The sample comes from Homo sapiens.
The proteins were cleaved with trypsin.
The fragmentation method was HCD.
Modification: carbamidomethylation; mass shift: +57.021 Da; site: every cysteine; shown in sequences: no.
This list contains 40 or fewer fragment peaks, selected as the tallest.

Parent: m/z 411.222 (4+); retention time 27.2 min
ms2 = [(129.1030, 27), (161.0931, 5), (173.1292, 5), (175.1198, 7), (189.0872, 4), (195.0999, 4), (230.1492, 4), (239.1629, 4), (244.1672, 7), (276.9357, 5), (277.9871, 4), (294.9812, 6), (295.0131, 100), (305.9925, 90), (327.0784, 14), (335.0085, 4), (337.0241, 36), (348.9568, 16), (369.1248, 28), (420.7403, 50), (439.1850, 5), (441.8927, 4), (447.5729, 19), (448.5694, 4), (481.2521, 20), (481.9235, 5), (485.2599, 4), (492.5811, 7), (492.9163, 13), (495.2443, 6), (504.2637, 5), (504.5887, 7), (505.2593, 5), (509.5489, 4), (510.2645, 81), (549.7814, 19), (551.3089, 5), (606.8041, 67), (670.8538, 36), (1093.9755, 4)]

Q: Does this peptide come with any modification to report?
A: No reportable modification.

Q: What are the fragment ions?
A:
* 175.12 = y1 +R
* 420.74 = y7^2+
* 485.26 = y8^2+ +E
* 549.78 = y9^2+ +E
* 606.80 = y10^2+ +N
* 670.85 = y11^2+ +K
* 447.57 = y11^3+
* 481.25 = y12^3+ +T
* 510.26 = y13^3+ +S
* 173.13 = a2
* 161.09 = int ST-CO
* 189.09 = int ST
* 230.15 = int TK

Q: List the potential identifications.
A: ISTKNEEPVRSPER
Conf.: high